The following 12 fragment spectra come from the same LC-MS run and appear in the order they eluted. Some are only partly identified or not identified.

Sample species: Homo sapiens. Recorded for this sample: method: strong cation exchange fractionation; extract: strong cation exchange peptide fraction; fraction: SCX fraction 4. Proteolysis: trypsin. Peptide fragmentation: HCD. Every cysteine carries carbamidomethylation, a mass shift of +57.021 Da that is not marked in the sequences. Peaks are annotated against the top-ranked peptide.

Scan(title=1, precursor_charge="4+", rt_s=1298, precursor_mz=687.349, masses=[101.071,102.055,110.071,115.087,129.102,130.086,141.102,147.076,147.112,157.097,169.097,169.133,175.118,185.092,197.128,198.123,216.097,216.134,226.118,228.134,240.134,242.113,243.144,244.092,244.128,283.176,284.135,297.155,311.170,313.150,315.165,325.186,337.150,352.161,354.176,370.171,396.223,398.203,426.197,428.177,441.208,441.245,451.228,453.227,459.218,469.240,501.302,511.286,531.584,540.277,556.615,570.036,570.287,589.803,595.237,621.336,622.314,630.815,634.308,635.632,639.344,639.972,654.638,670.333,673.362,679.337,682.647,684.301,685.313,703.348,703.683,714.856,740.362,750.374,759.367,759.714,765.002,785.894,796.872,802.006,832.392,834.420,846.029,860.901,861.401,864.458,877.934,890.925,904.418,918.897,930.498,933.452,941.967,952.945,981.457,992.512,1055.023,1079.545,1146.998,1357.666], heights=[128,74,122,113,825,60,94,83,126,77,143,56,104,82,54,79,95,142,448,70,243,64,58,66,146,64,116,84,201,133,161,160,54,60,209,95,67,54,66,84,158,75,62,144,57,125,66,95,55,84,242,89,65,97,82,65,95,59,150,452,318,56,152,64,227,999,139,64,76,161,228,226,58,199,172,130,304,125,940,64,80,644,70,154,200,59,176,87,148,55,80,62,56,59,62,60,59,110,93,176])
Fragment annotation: {"imm. Q": 101.071, "imm. E": 102.055, "y1": 175.118, "GGT internal": 216.097, "a2": 216.134, "b2-H2O": 226.118, "PAA internal": 240.134, "PSG internal": 242.113, "b2": 244.128, "b3-H2O": 297.155, "b6-H2O^2": 311.170, "QSP internal": 313.150, "b3": 315.165, "PVQ internal": 325.186, "QPQ internal": 354.176, "APVQ internal": 396.223, "PGGTD internal": 428.177, "PQQS internal": 441.208, "y13^3": 453.227, "b5": 511.286, "b10^2": 540.277, "y17^3": 556.615, "b6-H2O": 621.336, "b6-NH3": 622.314, "y12^2": 630.815, "b6": 639.344, "y13-H2O^2": 670.333, "y6": 673.362, "y13^2": 679.337, "y21^3": 703.348, "y21^3 M+1": 703.683, "y14^2": 714.856, "y15^2": 750.374, "y16^2": 785.894, "y17^2": 834.420, "b8": 864.458, "y18^2": 877.934, "y8": 930.498, "y19-NH3^2": 933.452, "y19^2": 941.967, "b9": 992.512, "b10": 1079.545, "y13": 1357.666}
Putative IDs:
1) DKAPVQPQQSPAAAPGGTDEKPSGKER: very strong
Protein: 26S proteasome non-ATPase regulatory subunit 2 (PSMD2, Q13200) | Protein positions: 7-33

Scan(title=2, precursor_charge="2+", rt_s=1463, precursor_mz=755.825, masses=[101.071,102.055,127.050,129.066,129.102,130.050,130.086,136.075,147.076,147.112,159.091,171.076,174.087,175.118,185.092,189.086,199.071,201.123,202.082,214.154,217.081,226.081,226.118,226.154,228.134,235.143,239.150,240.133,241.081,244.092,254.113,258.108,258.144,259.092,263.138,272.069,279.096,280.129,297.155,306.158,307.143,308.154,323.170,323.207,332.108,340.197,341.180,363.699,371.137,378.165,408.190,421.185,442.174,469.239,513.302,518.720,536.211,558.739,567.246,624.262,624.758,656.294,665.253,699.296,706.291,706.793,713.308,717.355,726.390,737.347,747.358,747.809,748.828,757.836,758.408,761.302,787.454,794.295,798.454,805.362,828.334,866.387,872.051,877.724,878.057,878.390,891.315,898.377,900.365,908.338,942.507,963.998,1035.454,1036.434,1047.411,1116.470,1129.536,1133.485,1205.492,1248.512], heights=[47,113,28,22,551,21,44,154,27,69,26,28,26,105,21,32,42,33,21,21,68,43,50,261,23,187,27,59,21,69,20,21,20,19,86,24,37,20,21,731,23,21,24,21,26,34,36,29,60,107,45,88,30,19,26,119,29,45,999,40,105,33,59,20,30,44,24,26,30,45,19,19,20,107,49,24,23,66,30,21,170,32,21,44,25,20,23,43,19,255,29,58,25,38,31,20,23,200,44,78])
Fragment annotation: {"imm. E": 102.055, "imm. Y": 136.075, "y1": 175.118, "NE-H2O internal": 226.081, "PK internal": 226.154, "a2": 235.143, "EE-H2O internal": 241.081, "NE internal": 244.092, "EE internal": 259.092, "b2": 263.138, "YD internal": 279.096, "y2": 306.158, "PKN internal": 340.197, "DPK internal": 341.180, "b3": 378.165, "y3": 421.185, "PKNE internal": 469.239, "y8^2": 518.720, "y4": 536.211, "y9-NH3^2": 558.739, "y9^2": 567.246, "y10^2": 624.758, "y5": 665.253, "y11^2": 706.291, "y11^2 M+1": 706.793, "PKNEED internal": 713.308, "b6": 717.355, "y6": 794.295, "y7-NH3": 891.315, "y7": 908.338, "y8": 1036.434, "y9": 1133.485, "b10": 1205.492, "y10": 1248.512}
Putative IDs:
1) VYDPKNEEDDMR: very strong
Protein: Nucleobindin-1 (NUCB1, Q02818) | Protein positions: 276-287

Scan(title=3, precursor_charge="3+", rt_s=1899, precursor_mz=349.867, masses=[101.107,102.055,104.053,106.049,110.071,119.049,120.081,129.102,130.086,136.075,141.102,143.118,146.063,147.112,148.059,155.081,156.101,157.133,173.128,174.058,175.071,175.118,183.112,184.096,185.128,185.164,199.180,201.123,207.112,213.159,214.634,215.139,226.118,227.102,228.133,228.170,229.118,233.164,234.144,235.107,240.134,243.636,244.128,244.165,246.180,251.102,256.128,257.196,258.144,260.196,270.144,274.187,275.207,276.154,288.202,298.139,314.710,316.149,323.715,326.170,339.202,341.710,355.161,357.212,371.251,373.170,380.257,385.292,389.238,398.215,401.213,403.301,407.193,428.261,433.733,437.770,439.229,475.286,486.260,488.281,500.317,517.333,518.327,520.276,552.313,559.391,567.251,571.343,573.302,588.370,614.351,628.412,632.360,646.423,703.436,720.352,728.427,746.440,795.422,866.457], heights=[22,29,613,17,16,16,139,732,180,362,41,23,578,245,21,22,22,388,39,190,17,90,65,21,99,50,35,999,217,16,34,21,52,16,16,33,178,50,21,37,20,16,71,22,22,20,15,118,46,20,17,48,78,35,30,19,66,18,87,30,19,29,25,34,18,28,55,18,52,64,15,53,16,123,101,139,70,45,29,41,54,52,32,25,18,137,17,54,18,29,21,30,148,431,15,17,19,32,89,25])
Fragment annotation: {"imm. K": 101.107, "imm. M": 104.053, "y1-H2O": 129.102, "y1-NH3": 130.086, "a1": 146.063, "y1": 147.112, "b1": 174.058, "SGV-H2O internal": 226.118, "LSG-H2O internal": 240.134, "SGV internal": 244.128, "y2-H2O": 257.196, "LSG internal": 258.144, "y2": 275.207, "DLS-H2O internal": 298.139, "y6-H2O^2": 314.710, "DLS internal": 316.149, "y6^2": 323.715, "LSGV internal": 357.212, "y7-H2O^2": 371.251, "DLSG internal": 373.170, "y7^2": 380.257, "y3-H2O": 385.292, "y3": 403.301, "y8^2": 437.770, "y5": 559.391, "y6-H2O": 628.412, "y6": 646.423}
Putative IDs:
1) (ac)-MDLSGVKKK: very strong
Protein: RNA-binding protein with serine-rich domain 1 (RNPS1, Q15287) | Protein positions: 1-9

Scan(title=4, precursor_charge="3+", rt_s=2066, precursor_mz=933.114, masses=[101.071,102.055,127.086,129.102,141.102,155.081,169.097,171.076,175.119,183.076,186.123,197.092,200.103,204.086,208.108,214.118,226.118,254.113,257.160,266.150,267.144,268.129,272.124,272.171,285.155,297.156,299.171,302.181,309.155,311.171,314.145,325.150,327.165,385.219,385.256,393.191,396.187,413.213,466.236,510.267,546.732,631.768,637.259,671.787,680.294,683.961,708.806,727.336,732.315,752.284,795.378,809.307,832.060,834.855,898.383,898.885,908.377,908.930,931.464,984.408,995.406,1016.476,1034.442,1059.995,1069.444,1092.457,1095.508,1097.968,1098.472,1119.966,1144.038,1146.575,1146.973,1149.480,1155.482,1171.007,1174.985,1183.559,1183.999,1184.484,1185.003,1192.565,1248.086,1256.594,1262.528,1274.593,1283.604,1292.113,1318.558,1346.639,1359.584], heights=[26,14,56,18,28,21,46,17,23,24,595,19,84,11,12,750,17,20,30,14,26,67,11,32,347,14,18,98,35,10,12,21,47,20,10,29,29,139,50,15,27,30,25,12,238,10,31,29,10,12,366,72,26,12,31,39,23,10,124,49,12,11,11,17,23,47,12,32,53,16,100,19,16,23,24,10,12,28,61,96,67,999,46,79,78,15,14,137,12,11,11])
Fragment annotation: {"imm. Q": 101.071, "imm. E": 102.055, "PA-CO internal": 141.102, "PA internal": 169.097, "y1": 175.119, "a2": 186.123, "b2-NH3": 197.092, "AQ internal": 200.103, "b2": 214.118, "QP internal": 226.118, "a3": 257.160, "PPA internal": 266.150, "b3-H2O": 267.144, "b3-NH3": 268.129, "y2": 272.171, "b3": 285.155, "AQP internal": 297.156, "VAQ internal": 299.171, "a4": 385.219, "y3": 385.256, "b4-NH3": 396.187, "b4": 413.213, "y8^2": 466.236, "b5": 510.267, "y16^2": 908.930, "y8": 931.464, "y18^2": 1016.476, "y19^2": 1059.995, "y20^2": 1095.508, "y21^2": 1144.038, "y22-H2O^2": 1183.559, "y22^2": 1192.565, "y23-NH3^2": 1248.086, "y23^2": 1256.594, "y24-NH3^2": 1283.604, "y24^2": 1292.113, "y12": 1346.639}
Putative IDs:
1) NVAQPPASSQGRQEAESQPCTSTLPR as its M+1 isotope: strong
Protein: Protein lin-28 homolog B (LIN28B, Q6ZN17) | Protein positions: 168-193

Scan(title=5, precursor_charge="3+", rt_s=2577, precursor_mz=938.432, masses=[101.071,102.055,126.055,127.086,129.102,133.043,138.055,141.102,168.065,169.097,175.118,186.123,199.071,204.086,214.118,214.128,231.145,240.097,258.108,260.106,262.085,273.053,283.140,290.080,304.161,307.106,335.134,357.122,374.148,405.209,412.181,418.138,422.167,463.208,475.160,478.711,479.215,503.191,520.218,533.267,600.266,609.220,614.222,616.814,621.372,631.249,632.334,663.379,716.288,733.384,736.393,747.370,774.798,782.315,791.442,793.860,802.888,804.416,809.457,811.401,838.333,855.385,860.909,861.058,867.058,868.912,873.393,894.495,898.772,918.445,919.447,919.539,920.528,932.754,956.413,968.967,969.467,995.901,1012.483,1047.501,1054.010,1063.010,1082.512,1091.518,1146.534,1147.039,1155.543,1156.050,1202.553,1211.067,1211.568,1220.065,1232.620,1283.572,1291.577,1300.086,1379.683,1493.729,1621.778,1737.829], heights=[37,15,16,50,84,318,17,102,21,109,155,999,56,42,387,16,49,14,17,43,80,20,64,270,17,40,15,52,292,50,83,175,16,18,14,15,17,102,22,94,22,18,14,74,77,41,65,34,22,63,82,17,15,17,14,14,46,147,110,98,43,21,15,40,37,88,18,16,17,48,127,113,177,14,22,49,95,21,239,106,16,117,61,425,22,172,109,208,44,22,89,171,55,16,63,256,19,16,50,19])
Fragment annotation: {"imm. Q": 101.071, "imm. E": 102.055, "imm. C(cam)": 133.043, "y1": 175.118, "a2": 186.123, "b2": 214.118, "EQ-H2O internal": 240.097, "EQ internal": 258.108, "VC internal": 260.106, "CE-CO internal": 262.085, "CE internal": 290.080, "y2": 304.161, "b3-NH3": 357.122, "b3": 374.148, "y3": 405.209, "CEQ internal": 418.138, "CEQG internal": 475.160, "b4": 503.191, "y4": 533.267, "b5-NH3": 614.222, "y11^2": 616.814, "b5": 631.249, "y5": 632.334, "y6": 733.384, "y13^2": 747.370, "y14-NH3^2": 802.888, "y7": 804.416, "y14^2": 811.401, "y23^3": 867.058, "y15^2": 868.912, "y16^2": 918.445, "y8": 919.447, "y17^2": 968.967, "y17^2 M+1": 969.467, "y18^2": 1012.483, "y9": 1047.501, "y19-H2O^2": 1054.010, "y19^2": 1063.010, "y20-H2O^2": 1082.512, "y20^2": 1091.518, "y21-H2O^2": 1146.534, "y21-NH3^2": 1147.039, "y21^2": 1155.543, "y21^2 M+1": 1156.050, "y22-H2O^2": 1211.067, "y22-H2O^2 M+1": 1211.568, "y22^2": 1220.065, "y11": 1232.620, "y23-NH3^2": 1291.577, "y23^2": 1300.086, "y12": 1379.683, "y13": 1493.729, "y14": 1621.778}
Putative IDs:
1) NVCEQGTSTVDQNFGKQDATVQTER as its M+1 isotope: strong
Protein: TP53-binding protein 1 (TP53BP1, Q12888) | Protein positions: 1176-1200

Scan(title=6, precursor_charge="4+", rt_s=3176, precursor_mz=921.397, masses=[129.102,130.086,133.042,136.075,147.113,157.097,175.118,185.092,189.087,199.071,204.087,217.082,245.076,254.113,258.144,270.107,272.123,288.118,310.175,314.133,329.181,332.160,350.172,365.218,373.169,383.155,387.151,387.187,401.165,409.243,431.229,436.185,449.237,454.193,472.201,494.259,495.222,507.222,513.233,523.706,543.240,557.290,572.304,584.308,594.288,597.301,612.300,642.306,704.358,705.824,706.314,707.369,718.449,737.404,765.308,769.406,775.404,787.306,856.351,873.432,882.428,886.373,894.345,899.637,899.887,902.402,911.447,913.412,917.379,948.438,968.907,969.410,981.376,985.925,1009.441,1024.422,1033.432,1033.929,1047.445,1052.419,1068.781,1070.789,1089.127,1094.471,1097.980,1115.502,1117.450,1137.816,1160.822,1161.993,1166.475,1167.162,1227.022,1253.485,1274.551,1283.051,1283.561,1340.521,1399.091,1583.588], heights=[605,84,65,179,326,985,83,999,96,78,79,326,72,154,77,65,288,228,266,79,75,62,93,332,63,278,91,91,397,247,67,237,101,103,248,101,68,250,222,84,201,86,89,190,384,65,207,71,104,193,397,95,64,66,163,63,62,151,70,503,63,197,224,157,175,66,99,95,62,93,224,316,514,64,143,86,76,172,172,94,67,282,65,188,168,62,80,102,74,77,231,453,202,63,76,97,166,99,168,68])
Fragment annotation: {"y1-H2O": 129.102, "y1-NH3": 130.086, "imm. C(cam)": 133.042, "y1": 147.113, "a2": 157.097, "b2": 185.092, "SE-CO internal": 189.087, "SE-H2O internal": 199.071, "SE internal": 217.082, "DE internal": 245.076, "y4^2": 254.113, "y2-H2O": 258.144, "SEA-H2O internal": 270.107, "b3": 272.123, "SEA internal": 288.118, "PSE internal": 314.133, "a4": 373.169, "y6^2": 383.155, "EAAD internal": 387.151, "EEK internal": 387.187, "b4": 401.165, "y3": 436.185, "b5-H2O": 454.193, "b5": 472.201, "y4": 507.222, "b6": 543.240, "PQKNE internal": 597.301, "y6": 765.308, "b8": 787.306, "y15^2": 856.351, "b9": 886.373, "y7": 894.345, "y17^2": 968.907, "y17^2 M+1": 969.410, "y8": 981.376, "b18^2": 985.925, "y18-H2O^2": 1024.422, "y18^2": 1033.432, "y18^2 M+1": 1033.929, "y9": 1052.419, "y28^3": 1070.789, "y29^3": 1094.471, "b20-H2O^2": 1097.980, "b11": 1117.450, "y20^2": 1161.993, "y10": 1166.475, "y11": 1253.485, "y22-NH3^2": 1274.551, "y22^2": 1283.051, "y22^2 M+1": 1283.561, "y12": 1340.521, "y14": 1583.588}
Putative IDs:
1) SPSEAADEVCALEEKEPQKNESSNASEEEACEK as its M+1 isotope: moderate
2) SPSEAADEVCALEEKEPQ(deam)KNESSNASEEEACEK: very weak
Deamidation and a 13C precursor both add about 1 Da.
Protein: Ran-binding protein 3 (RANBP3, Q9H6Z4) | Protein positions: 219-251

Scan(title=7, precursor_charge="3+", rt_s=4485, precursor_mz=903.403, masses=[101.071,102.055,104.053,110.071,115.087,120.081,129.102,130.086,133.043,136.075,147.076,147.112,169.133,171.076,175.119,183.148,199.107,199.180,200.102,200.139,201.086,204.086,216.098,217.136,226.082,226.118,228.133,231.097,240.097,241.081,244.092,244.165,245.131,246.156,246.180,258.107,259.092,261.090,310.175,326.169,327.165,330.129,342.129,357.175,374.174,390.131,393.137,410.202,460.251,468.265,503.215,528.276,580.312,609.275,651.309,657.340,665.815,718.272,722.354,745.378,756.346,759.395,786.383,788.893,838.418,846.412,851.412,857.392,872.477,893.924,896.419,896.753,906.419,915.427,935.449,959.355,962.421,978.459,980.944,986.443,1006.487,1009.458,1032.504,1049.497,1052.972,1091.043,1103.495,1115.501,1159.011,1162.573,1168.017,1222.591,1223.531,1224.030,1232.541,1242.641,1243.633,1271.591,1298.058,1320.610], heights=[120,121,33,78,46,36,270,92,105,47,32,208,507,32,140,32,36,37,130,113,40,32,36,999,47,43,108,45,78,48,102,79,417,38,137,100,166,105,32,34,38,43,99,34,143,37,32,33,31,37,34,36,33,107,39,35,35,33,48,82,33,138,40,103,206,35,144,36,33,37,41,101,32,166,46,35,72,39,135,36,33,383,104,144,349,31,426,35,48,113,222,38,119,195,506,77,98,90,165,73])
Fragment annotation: {"imm. E": 102.055, "imm. M": 104.053, "y1": 175.119, "a2": 217.136, "ET internal": 231.097, "EE-H2O internal": 241.081, "b2": 245.131, "EE internal": 259.092, "ME internal": 261.090, "b3": 374.174, "MEE internal": 390.131, "y4-NH3": 468.265, "b4": 503.215, "y12^2": 657.340, "y14^2": 786.383, "y16-H2O^2": 906.419, "y16^2": 915.427, "y17^2": 980.944, "y18^2": 1009.458, "y19^2": 1052.972, "y20^2": 1103.495, "y21-H2O^2": 1159.011, "y21^2": 1168.017, "y22-H2O^2": 1223.531, "y22-NH3^2": 1224.030, "y22^2": 1232.541, "y23^2": 1298.058}
Putative IDs:
1) IMEETSGMEEEEEEESIAAVPGRR: strong
Protein: Bromodomain adjacent to zinc finger domain protein 2A (BAZ2A, Q9UIF9) | Protein positions: 1046-1069

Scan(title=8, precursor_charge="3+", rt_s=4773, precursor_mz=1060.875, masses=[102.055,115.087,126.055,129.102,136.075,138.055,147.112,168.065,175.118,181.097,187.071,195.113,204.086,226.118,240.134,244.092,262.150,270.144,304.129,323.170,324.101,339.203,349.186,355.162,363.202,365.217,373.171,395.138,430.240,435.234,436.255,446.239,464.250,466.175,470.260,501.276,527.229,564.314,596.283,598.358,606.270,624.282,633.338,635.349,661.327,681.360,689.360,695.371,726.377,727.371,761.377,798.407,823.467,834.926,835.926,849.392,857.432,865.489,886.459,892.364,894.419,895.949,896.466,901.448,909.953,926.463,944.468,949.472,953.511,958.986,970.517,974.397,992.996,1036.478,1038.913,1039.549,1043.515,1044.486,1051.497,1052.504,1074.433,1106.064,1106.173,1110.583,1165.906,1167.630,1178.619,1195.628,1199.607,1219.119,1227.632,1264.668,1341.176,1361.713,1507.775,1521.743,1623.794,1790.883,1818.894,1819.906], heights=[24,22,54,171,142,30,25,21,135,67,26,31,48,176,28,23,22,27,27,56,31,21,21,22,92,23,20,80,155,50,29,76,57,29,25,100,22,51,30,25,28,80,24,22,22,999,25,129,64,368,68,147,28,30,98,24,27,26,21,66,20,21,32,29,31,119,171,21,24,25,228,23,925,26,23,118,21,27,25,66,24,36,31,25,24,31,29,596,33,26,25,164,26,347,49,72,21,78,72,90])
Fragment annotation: {"imm. E": 102.055, "a2": 129.102, "y1": 175.118, "PP internal": 195.113, "b3-H2O": 226.118, "APA internal": 240.134, "y2": 262.150, "PAT internal": 270.144, "PQP internal": 323.170, "LPQ internal": 339.203, "b4-H2O": 355.162, "PPPA internal": 363.202, "b4": 373.171, "y4": 430.240, "LPQP internal": 436.255, "PPPAT internal": 464.250, "PGTTL internal": 470.260, "PPATC internal": 527.229, "PPGALQ internal": 564.314, "PPPATC internal": 624.282, "y14^2": 681.360, "b14^2": 695.371, "y7": 727.371, "y15^2": 761.377, "y8": 798.407, "b9": 857.432, "y18^2": 895.949, "b18-NH3^2": 901.448, "b18^2": 909.953, "y9": 926.463, "y19^2": 944.468, "b19-H2O^2": 949.472, "b10": 970.517, "y20^2": 992.996, "y10": 1039.549, "y11": 1110.583, "a12": 1167.630, "b12": 1195.628, "y13": 1264.668, "y14": 1361.713, "y15": 1521.743, "y18": 1790.883, "b18": 1818.894, "b18 M+1": 1819.906}
Putative IDs:
1) VGSEKPGTTLPQPPPATCPPGALQAPEAPASR as its M+1 isotope: strong
Protein: E3 ubiquitin-protein ligase ZNF598 (ZNF598, Q86UK7) | Protein positions: 593-624

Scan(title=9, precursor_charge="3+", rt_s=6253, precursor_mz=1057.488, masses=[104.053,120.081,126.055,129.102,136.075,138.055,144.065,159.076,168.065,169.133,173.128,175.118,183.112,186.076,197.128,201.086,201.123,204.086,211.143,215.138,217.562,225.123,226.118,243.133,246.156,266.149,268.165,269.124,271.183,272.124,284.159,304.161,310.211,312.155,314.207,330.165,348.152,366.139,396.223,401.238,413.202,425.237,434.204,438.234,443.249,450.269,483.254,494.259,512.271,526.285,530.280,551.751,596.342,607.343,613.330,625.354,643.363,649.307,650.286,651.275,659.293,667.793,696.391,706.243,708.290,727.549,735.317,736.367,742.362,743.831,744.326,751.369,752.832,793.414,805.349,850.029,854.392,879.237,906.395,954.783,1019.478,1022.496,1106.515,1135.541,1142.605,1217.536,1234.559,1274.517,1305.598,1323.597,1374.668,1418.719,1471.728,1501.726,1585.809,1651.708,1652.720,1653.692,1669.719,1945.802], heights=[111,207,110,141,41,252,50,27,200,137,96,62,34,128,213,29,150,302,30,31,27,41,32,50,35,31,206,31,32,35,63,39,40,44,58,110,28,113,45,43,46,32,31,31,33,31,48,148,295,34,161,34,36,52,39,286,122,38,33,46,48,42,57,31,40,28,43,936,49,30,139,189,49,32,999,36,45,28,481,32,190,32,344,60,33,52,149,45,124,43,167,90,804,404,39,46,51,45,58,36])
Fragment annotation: {"imm. M": 104.053, "imm. F": 120.081, "y1": 175.118, "a2": 215.138, "b2-H2O": 225.123, "b2": 243.133, "PVA internal": 268.165, "y2": 304.161, "PVAQ internal": 396.223, "PVAQS internal": 483.254, "b10^2": 551.751, "PVAQSL internal": 596.342, "b5": 613.330, "y5": 651.275, "b12^2": 667.793, "y6": 708.290, "b6": 742.362, "y14^2": 751.369, "b14-H2O^2": 752.832, "y7": 805.349, "y8": 906.395, "y9": 1019.478, "y10": 1106.515, "y11-NH3": 1217.536, "y11": 1234.559, "y12": 1305.598, "y14": 1501.726, "b15-H2O": 1651.708, "b15-NH3": 1652.720, "b15": 1669.719}
Putative IDs:
1) ELNKQESASDMTSTFPVAQSLTPGSMEER: very strong
Protein: Spindle and centriole-associated protein 1 (SPICE1, Q8N0Z3) | Protein positions: 702-730

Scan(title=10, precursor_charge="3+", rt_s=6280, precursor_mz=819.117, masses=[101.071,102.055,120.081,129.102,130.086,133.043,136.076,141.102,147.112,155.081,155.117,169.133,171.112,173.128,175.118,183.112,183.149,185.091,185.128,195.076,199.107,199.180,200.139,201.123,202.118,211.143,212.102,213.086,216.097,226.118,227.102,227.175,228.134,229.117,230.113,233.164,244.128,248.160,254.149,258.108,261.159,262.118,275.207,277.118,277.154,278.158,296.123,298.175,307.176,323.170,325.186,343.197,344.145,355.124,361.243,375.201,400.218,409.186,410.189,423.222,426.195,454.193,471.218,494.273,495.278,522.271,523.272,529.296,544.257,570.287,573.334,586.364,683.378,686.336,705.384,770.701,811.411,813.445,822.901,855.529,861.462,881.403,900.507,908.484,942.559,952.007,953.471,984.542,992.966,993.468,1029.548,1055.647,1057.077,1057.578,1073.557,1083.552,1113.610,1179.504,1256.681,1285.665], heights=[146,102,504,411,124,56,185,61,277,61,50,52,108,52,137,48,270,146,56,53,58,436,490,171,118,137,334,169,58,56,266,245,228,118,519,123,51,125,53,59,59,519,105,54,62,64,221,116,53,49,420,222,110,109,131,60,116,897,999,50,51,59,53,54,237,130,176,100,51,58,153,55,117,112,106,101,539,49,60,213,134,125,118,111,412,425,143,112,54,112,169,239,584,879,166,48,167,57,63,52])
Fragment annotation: {"a1": 101.071, "imm. E": 102.055, "y1-H2O": 129.102, "y1-NH3": 130.086, "y1": 147.112, "a2": 202.118, "b2-H2O": 212.102, "b2-NH3": 213.086, "SGV-H2O internal": 226.118, "b2": 230.113, "SGV internal": 244.128, "y2": 275.207, "PIS internal": 298.175, "b3-H2O": 325.186, "b3": 343.197, "b4-NH3": 423.222, "PISGSQ internal": 570.287, "parent-NH3^3": 813.445, "y7": 855.529, "y18^2": 908.484, "y8": 942.559, "y19^2": 952.007, "y9": 1055.647, "y21^2": 1057.077, "y21^2 M+1": 1057.578, "y22^2": 1113.610}
Putative IDs:
1) QTLPISGSQTGSSGVISPQELLKK: strong
Protein: mRNA-decapping enzyme 1B (DCP1B, Q8IZD4) | Protein positions: 432-455

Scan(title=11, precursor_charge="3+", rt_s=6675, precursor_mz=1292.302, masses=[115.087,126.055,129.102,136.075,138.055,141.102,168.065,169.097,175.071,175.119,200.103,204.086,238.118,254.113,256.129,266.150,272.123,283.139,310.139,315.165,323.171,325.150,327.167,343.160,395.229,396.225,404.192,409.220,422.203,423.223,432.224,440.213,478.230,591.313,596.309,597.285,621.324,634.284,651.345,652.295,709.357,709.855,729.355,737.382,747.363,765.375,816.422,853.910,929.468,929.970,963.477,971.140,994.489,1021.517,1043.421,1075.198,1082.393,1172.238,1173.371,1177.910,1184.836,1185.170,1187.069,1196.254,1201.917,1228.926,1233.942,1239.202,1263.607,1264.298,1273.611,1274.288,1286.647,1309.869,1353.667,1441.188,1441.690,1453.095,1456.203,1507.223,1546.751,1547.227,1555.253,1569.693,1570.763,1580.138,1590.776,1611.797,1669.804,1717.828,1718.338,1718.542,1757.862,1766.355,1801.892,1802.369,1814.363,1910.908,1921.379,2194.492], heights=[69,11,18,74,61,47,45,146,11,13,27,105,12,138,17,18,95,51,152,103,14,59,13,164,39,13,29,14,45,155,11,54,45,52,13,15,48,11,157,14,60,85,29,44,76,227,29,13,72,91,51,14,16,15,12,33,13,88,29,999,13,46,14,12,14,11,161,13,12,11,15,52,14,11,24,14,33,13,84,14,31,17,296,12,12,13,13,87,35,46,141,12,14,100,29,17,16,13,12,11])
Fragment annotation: {"b2": 175.071, "y1": 175.119, "AAG internal": 200.103, "SPA-H2O internal": 238.118, "b3-H2O": 254.113, "SPA internal": 256.129, "PAP internal": 266.150, "b3": 272.123, "PPD internal": 310.139, "a4": 315.165, "b4-H2O": 325.150, "b4": 343.160, "y3": 409.220, "b5-H2O": 422.203, "PPDL internal": 423.223, "b5": 440.213, "PAPPD internal": 478.230, "PAPPDL internal": 591.313, "y10^2": 596.309, "PPDLPT internal": 621.324, "b7-H2O": 634.284, "y5": 651.345, "b7": 652.295, "y12^2": 709.357, "y12^2 M+1": 709.855, "a8": 737.382, "b8-H2O": 747.363, "b8": 765.375, "y14^2": 816.422, "y16^2": 929.468, "y16^2 M+1": 929.970, "b10": 963.477, "y35^3": 1233.942, "y27^2": 1456.203, "y29-NH3^2": 1546.751, "y29^2": 1555.253, "y30^2": 1611.797, "y32^2": 1717.828, "y32^2 M+1": 1718.338, "y33-NH3^2": 1757.862, "y33^2": 1766.355, "y34^2": 1801.892}
Putative IDs:
1) SSPAPPDLPTPGSAAGVQQEEPETIPERTPADLEFSR as its M+1 isotope: strong
Protein: Zinc finger and SCAN domain-containing protein 18 (ZSCAN18, Q8TBC5) | Protein positions: 13-49

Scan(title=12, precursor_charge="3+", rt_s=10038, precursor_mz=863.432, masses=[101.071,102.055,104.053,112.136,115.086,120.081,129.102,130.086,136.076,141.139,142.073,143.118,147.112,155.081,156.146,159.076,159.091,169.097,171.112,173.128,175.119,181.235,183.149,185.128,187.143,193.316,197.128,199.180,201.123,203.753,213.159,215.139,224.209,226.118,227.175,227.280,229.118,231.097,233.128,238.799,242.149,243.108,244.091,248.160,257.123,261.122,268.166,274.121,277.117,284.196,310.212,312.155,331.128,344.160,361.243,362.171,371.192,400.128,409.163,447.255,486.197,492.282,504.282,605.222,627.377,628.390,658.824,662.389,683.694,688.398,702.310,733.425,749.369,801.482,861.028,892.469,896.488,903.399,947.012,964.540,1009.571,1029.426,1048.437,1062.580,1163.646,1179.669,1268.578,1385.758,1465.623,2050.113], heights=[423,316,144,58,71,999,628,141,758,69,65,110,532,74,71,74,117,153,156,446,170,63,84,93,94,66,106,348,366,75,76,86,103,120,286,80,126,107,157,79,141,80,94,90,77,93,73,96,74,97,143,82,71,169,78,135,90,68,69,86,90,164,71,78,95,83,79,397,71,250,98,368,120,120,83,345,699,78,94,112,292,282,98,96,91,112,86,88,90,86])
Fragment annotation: {"imm. Q": 101.071, "imm. E": 102.055, "imm. M": 104.053, "y1-H2O": 129.102, "y1-NH3": 130.086, "imm. Y": 136.076, "y1": 147.112, "a2": 173.128, "b2": 201.123, "AGI internal": 242.149, "y2": 248.160, "GIL internal": 284.196, "TPY-H2O internal": 344.160, "y3": 361.243, "TPY internal": 362.171, "GILY internal": 447.255, "b5-H2O": 486.197, "y4": 492.282, "y6": 662.389, "y7": 733.425, "y8": 896.488, "y9": 1009.571, "b10-H2O": 1029.426, "y11": 1179.669, "b14": 1465.623}
Putative IDs:
1) TVDGMQQEGTPYTGILYAGIMLTK as its M+1 isotope: strong
Protein: Trifunctional purine biosynthetic protein adenosine-3 (GART, P22102) | Protein positions: 258-281